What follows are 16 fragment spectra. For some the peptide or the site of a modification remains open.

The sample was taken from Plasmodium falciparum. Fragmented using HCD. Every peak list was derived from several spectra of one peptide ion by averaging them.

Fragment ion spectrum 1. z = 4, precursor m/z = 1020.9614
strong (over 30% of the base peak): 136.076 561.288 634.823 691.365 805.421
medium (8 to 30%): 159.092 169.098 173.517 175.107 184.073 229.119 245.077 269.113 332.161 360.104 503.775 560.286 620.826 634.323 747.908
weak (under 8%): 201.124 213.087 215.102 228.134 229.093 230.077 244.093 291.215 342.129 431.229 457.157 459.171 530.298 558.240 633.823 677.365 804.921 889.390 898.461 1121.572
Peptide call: (+144.10)-TK(+144.10)TGGTGDDFIIDWPDEDNNDDTPAYVVDEDLYS, about even, 60%
Fragment ions: y2+ at 269.113; b8++ at 503.775; b9+ at 1121.572; b9++ at 561.288; b10++ at 634.823; b11++ at 691.365; b12++ at 747.908; b13++ at 805.421; b14++ at 898.461; int. PA at 169.098; int. ID-CO at 201.124; int. PD at 213.087; int. VD at 215.102; int. NN at 229.093; int. ID at 229.119; int. DN at 230.077; int. DE at 245.077; int. PAY at 332.161; int. PDE at 342.129; int. DED at 360.104; int. PAYV at 431.229; int. PDED at 457.157; int. VDED at 459.171; int. PAYVV at 530.298; imm. Y at 136.076; imm. W at 159.092

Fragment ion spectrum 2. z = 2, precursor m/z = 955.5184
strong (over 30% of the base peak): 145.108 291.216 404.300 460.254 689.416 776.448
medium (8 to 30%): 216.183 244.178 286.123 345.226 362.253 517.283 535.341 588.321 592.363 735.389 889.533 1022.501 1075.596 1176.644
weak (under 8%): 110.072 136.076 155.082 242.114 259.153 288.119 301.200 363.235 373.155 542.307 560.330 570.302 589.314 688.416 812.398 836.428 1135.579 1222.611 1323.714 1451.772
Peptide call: (+144.10)-VTNGAFTGEISPGMIK(+144.10), almost certain, 99%
Modified residues: an iTRAQ 4-plex tag on the N-terminus and an iTRAQ 4-plex tag on K16
Fragment ions: y1+ at 291.216; y2+ at 404.300; y3+ at 535.341; y4+ at 592.363; y5+ at 689.416; y6+ at 776.448; y7+ at 889.533; y9+ at 1075.596; y10+ at 1176.644; y11+ at 1323.714; y13+ at 1451.772; b1+ at 244.178; b2+ at 345.226; b5-NH3+ at 570.302; a1+ at 216.183; int. PG at 155.082; int. SPG at 242.114; int. PGM at 286.123; int. TGE at 288.119; int. SPGM at 373.155; cleaved tag at 145.108

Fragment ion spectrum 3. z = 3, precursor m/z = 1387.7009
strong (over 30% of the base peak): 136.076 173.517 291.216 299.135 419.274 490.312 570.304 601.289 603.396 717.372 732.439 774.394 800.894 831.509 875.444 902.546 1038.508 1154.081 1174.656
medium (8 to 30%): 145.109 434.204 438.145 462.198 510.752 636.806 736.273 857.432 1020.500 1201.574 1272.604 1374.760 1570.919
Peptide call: (+144.10)-VYYFGTYYASQLIAAPSNYC(+57.02)NPVSLSNAAVELAQK(+144.10), almost certain, 99%
Modified residues: an iTRAQ 4-plex tag on the N-terminus, carbamidomethylation on C20 and an iTRAQ 4-plex tag on K35
Fragment ions: y1+ at 291.216; y2+ at 419.274; y3+ at 490.312; y4+ at 603.396; y5+ at 732.439; y6+ at 831.509; y7+ at 902.546; y10+ at 1174.656; b3+ at 570.304; b4+ at 717.372; b5+ at 774.394; b6+ at 875.444; b7+ at 1038.508; b8+ at 1201.574; b9+ at 1272.604; b6-H2O+ at 857.432; b7-H2O+ at 1020.500; int. PSN at 299.135; int. NYC(+57.02) at 438.145; int. PSNY at 462.198; int. PSNYC(+57.02)N at 736.273; imm. Y at 136.076; cleaved tag at 145.109

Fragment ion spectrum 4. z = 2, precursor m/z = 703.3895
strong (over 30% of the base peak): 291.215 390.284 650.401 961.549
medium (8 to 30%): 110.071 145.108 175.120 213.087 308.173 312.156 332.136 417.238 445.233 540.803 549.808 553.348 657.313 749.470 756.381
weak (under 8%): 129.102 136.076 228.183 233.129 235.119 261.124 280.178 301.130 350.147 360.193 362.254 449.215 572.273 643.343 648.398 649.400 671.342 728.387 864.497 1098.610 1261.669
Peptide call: (+144.10)-YHPDVPYVK(+144.10), almost certain, 99%
Modified residues: an iTRAQ 4-plex tag on the N-terminus and an iTRAQ 4-plex tag on K9
Fragment ions: y1+ at 291.215; y2+ at 390.284; y3+ at 553.348; y4+ at 650.401; y5+ at 749.470; y6+ at 864.497; y7+ at 961.549; y8+ at 1098.610; y8++ at 549.808; b1+ at 308.173; b2+ at 445.233; b4+ at 657.313; b5+ at 756.381; y8-H2O++ at 540.803; a1+ at 280.178; a2+ at 417.238; a5+ at 728.387; int. PD at 213.087; int. PY-CO at 233.129; int. HP at 235.119; int. PY at 261.124; int. PDV at 312.156; int. HPD at 350.147; int. VPY at 360.193; int. HPDV at 449.215; int. PDVPY at 572.273; int. PDVPYV at 671.342; imm. H at 110.071; imm. Y at 136.076; cleaved tag at 145.108

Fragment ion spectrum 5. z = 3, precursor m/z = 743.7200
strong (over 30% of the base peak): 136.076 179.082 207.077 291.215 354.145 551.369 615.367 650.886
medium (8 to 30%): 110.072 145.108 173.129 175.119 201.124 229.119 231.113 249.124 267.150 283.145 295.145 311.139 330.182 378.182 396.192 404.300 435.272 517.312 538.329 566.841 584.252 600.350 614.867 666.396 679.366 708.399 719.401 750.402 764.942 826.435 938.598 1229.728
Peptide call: (+144.10)-TGTLTTNQM(+15.99)TTTVFHLFR, about even, 60%
Fragment ions: y1+ at 175.119; y3+ at 435.272; b4+ at 517.312; b6+ at 719.401; b5-H2O+ at 600.350; imm. H at 110.072; cleaved tag at 145.108

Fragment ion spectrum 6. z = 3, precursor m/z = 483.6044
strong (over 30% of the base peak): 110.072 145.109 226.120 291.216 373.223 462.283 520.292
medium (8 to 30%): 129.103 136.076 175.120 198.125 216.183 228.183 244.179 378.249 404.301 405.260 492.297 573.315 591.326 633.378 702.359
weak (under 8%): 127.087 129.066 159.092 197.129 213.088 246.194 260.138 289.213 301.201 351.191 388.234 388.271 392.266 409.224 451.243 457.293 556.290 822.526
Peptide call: (+144.10)-VEFIPQEGNK(+144.10), almost certain, 99%
Modified residues: an iTRAQ 4-plex tag on the N-terminus and an iTRAQ 4-plex tag on K10
Fragment ions: y1+ at 291.216; y2+ at 405.260; y3+ at 462.283; y4+ at 591.326; b1+ at 244.179; b2+ at 373.223; b3+ at 520.292; b4+ at 633.378; y2-NH3+ at 388.234; y4-H2O+ at 573.315; y5-NH3+ at 702.359; y5-H2O++ at 351.191; a1+ at 216.183; a3+ at 492.297; int. PQ-CO at 198.125; int. PQ at 226.120; cleaved tag at 145.109

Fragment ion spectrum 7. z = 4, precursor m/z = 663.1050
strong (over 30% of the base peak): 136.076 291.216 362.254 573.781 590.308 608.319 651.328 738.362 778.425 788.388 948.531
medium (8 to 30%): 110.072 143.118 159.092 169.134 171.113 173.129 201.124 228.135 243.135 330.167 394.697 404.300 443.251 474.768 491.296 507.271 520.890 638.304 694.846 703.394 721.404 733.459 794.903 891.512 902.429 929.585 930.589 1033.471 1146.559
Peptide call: (+144.10)-TFNTIGIGLLSLELMNHC(+57.02)EAK(+144.10), almost certain, 99%
Modified residues: an iTRAQ 4-plex tag on the N-terminus, carbamidomethylation on C18 and an iTRAQ 4-plex tag on K21
Fragment ions: y1+ at 291.216; y2+ at 362.254; y3+ at 491.296; y4+ at 651.328; y5+ at 788.388; y5++ at 394.697; y6+ at 902.429; y7+ at 1033.471; y8+ at 1146.559; y8++ at 573.781; y9++ at 638.304; y10++ at 694.846; y11++ at 738.362; y12++ at 794.903; b3+ at 507.271; b4+ at 608.319; b5+ at 721.404; b6+ at 778.425; b7+ at 891.512; b8+ at 948.531; b4-H2O+ at 590.308; b5-H2O+ at 703.394; int. IG-CO at 143.118; int. IG at 171.113; int. LS-CO at 173.129; int. LS at 201.124; int. GIG at 228.135; int. LE at 243.135; int. SLE at 330.167; int. LSLE at 443.251; imm. H at 110.072

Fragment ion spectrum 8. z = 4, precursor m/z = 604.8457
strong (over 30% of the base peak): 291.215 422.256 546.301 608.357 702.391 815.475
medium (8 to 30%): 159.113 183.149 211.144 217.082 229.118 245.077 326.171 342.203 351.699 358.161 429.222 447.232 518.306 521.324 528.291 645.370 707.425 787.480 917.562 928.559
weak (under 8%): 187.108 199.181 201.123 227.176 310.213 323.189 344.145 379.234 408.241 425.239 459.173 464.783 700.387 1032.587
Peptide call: (+144.10)-TNSVVGILLDEVDPLVSVMK(+144.10), almost certain, 99%
Modified residues: an iTRAQ 4-plex tag on the N-terminus and an iTRAQ 4-plex tag on K20
Fragment ions: y1+ at 291.215; y2+ at 422.256; y3+ at 521.324; y4+ at 608.357; y5+ at 707.425; y7+ at 917.562; y8+ at 1032.587; b3+ at 447.232; b4+ at 546.301; b5+ at 645.370; b6+ at 702.391; b7+ at 815.475; b8+ at 928.559; b3-H2O+ at 429.222; b4-H2O+ at 528.291; a4+ at 518.306; a7+ at 787.480; int. SV-CO at 159.113; int. PL-CO at 183.149; int. SV at 187.108; int. IL-CO at 199.181; int. LD-CO at 201.123; int. PL at 211.144; int. DE-CO at 217.082; int. IL at 227.176; int. LD at 229.118; int. DE at 245.077; int. PLV at 310.213; int. DPL at 326.171; int. LLD at 342.203; int. DEV at 344.145; int. LDE at 358.161; int. VDPL at 425.239; int. DEVD at 459.173

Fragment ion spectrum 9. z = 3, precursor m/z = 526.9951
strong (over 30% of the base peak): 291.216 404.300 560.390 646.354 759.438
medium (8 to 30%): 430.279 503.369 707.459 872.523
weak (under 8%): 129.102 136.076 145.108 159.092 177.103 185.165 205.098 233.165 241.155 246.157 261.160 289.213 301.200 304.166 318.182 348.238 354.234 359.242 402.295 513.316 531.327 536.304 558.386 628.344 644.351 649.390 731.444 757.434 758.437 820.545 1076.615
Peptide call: (+144.10)-TLATDILFGVIK(+144.10), almost certain, 99%
Modified residues: an iTRAQ 4-plex tag on the N-terminus and an iTRAQ 4-plex tag on K12
Fragment ions: y1+ at 291.216; y2+ at 404.300; y3+ at 503.369; y4+ at 560.390; y5+ at 707.459; y5++ at 354.234; y6+ at 820.545; b1+ at 246.157; b2+ at 359.242; b3+ at 430.279; b4+ at 531.327; b5+ at 646.354; b6+ at 759.438; b7+ at 872.523; b9+ at 1076.615; b4-H2O+ at 513.316; b5-H2O+ at 628.344; a6+ at 731.444; int. FG-CO at 177.103; int. FG at 205.098; int. LF-CO at 233.165; int. LF at 261.160; int. FGV at 304.166; int. LFG at 318.182; cleaved tag at 145.108

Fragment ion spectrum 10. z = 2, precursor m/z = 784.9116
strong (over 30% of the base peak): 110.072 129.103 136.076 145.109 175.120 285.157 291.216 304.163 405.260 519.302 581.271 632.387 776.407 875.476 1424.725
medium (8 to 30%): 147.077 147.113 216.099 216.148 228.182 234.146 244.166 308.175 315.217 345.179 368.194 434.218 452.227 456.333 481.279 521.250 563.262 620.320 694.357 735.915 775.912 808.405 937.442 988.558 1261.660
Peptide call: (+144.10)-YGSEINELNNK(+144.10), almost certain, 99%
Modified residues: an iTRAQ 4-plex tag on the N-terminus and an iTRAQ 4-plex tag on K11
Fragment ions: y1+ at 291.216; y2+ at 405.260; y3+ at 519.302; y4+ at 632.387; y6+ at 875.476; y7+ at 988.558; y10+ at 1261.660; b1+ at 308.175; b3+ at 452.227; b4+ at 581.271; b5+ at 694.357; b6+ at 808.405; b7+ at 937.442; b3-H2O+ at 434.218; b4-H2O+ at 563.262; precursor-H2O++ at 775.912; precursor-NH3++ at 776.407; imm. Y at 136.076; cleaved tag at 145.109

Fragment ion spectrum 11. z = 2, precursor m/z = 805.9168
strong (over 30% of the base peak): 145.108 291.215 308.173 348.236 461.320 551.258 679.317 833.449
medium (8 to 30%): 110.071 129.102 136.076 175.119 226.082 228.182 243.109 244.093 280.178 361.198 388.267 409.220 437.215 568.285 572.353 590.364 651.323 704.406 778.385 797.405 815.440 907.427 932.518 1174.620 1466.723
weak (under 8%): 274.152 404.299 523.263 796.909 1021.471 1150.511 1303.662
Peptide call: (+144.10)-YENQVENELGK(+144.10), almost certain, 99%
Modified residues: an iTRAQ 4-plex tag on the N-terminus and an iTRAQ 4-plex tag on K11
Fragment ions: y1+ at 291.215; y2+ at 348.236; y3+ at 461.320; y4+ at 590.364; y5+ at 704.406; y6+ at 833.449; y7+ at 932.518; y9+ at 1174.620; y10+ at 1303.662; b1+ at 308.173; b2+ at 437.215; b3+ at 551.258; b4+ at 679.317; b5+ at 778.385; b6+ at 907.427; b7+ at 1021.471; b8+ at 1150.511; y4-H2O+ at 572.353; y6-H2O+ at 815.440; a1+ at 280.178; a2+ at 409.220; a3+ at 523.263; a4+ at 651.323; precursor-H2O++ at 796.909; precursor-NH3++ at 797.405; int. EN-H2O at 226.082; int. NQ at 243.109; int. EN at 244.093; imm. Y at 136.076; cleaved tag at 145.108

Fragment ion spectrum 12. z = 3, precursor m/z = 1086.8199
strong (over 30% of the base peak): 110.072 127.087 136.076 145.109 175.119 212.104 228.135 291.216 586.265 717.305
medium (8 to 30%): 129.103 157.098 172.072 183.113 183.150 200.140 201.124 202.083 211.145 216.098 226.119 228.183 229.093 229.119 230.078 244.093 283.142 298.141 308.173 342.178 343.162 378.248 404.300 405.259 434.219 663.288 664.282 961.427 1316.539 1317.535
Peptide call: (+144.10)-YYDMPFIDNIANNLNPMYFDNDMQR, highly likely, 90%
Modified residues: an iTRAQ 4-plex tag on the N-terminus
Fragment ions: y1+ at 175.119; y3+ at 434.219; y5+ at 663.288; y10+ at 1316.539; b1+ at 308.173; b3+ at 586.265; b4+ at 717.305; b6+ at 961.427; int. NNL at 342.178; int. IDN at 343.162; imm. Y at 136.076; cleaved tag at 145.109; y5+ isotope at 664.282; y10+ isotope at 1317.535

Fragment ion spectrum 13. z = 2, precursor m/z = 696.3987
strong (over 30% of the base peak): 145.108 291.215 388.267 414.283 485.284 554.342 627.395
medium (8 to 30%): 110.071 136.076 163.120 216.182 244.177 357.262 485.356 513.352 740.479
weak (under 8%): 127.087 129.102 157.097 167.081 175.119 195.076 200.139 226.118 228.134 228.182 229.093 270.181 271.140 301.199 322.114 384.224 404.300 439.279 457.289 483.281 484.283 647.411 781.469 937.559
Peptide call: (+144.10)-VLGVNLPS(+79.97)PK(+144.10), almost certain, 99%
Modified residues: an iTRAQ 4-plex tag on the N-terminus, phosphorylation on S8 and an iTRAQ 4-plex tag on K10
Fragment ions: y1+ at 291.215; y2+ at 388.267; b1+ at 244.177; b2+ at 357.262; b3+ at 414.283; b4+ at 513.352; b5+ at 627.395; b6+ at 740.479; y3-H3PO4+ at 457.289; y4-H3PO4+ at 554.342; y6-H3PO4+ at 781.469; y8-H3PO4+ at 937.559; a1+ at 216.182; a4+ at 485.356; precursor-H3PO4++ at 647.411; int. GV-CO at 129.102; int. GV at 157.097; int. NL-CO at 200.139; int. NL at 228.134; int. LGV at 270.181; int. GVN at 271.140; int. LGVN at 384.224; cleaved tag at 145.108

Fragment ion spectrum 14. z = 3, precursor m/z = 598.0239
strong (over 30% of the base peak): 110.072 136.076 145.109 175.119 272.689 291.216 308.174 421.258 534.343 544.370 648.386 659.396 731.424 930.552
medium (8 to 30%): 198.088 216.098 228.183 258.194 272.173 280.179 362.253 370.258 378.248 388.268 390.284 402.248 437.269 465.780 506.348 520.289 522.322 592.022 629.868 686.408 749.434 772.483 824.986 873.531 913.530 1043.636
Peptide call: (+144.10)-YIINTIGTIDK(+144.10)PR, almost certain, 99%
Modified residues: an iTRAQ 4-plex tag on the N-terminus and an iTRAQ 4-plex tag on K11
Fragment ions: y1+ at 175.119; y2+ at 272.173; y3+ at 544.370; y3++ at 272.689; y4+ at 659.396; y5+ at 772.483; y6+ at 873.531; y6++ at 437.269; y7+ at 930.552; y7++ at 465.780; y8+ at 1043.636; y8++ at 522.322; y10++ at 629.868; y11++ at 686.408; b1+ at 308.174; b2+ at 421.258; b3+ at 534.343; b4+ at 648.386; b5+ at 749.434; y7-NH3+ at 913.530; b5-H2O+ at 731.424; a1+ at 280.179; a3+ at 506.348; precursor-H2O+++ at 592.022; int. NT-H2O at 198.088; int. NT at 216.098; int. K(+144.10)P at 370.258; imm. Y at 136.076; cleaved tag at 145.109

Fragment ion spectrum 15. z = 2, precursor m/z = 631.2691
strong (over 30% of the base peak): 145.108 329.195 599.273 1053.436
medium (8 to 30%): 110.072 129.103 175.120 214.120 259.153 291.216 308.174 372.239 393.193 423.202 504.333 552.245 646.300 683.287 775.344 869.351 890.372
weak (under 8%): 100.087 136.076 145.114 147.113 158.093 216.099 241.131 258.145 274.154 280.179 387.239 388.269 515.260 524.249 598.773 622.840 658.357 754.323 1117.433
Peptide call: (+144.10)-YDEMADAM(+15.99)R, almost certain, 99%
Modified residues: an iTRAQ 4-plex tag on the N-terminus and oxidation on M8
Fragment ions: y1+ at 175.120; y3+ at 393.193; b1+ at 308.174; b2+ at 423.202; b3+ at 552.245; b4+ at 683.287; b5+ at 754.323; b6+ at 869.351; y1-NH3+ at 158.093; y3-CH4SO+ at 329.195; y5-CH4SO+ at 515.260; y6-CH4SO+ at 646.300; y7-CH4SO+ at 775.344; y8-CH4SO+ at 890.372; a1+ at 280.179; a3+ at 524.249; precursor-CH4SO++ at 599.273; imm. Y at 136.076; cleaved tag at 145.108

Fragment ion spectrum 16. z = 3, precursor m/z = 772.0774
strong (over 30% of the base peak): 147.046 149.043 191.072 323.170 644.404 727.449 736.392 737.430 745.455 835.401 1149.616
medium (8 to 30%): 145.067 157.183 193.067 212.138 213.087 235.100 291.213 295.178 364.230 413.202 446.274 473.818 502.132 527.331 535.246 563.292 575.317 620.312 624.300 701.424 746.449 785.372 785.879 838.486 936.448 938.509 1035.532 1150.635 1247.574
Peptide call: (+144.10)-VTTVVTPPQPDVTPSPLS(+79.97)VR, about even, 50% or (+144.10)-VTTVVTPPQPDVTPS(+79.97)PLSVR, about even, 40%
Positional isomers that this scan does not fully resolve.
Fragment ions, taking the likeliest candidate: y7+ at 835.401; y8+ at 936.448; y9+ at 1035.532; y11+ at 1247.574; y11++ at 624.300; y14++ at 785.372; b3+ at 446.274; b5+ at 644.404; b6+ at 745.455; y7-H3PO4+ at 737.430; y8-H3PO4+ at 838.486; y11-H3PO4+ at 1149.616; y11-H3PO4++ at 575.317; y14-H3PO4++ at 736.392; b4-H2O+ at 527.331; b6-H2O+ at 727.449; int. PD at 213.087; int. PPQ at 323.170; int. PDVT at 413.202; int. PPQPD at 535.246; b6+ isotope at 746.449; y14++ isotope at 785.879; y11-H3PO4+ isotope at 1150.635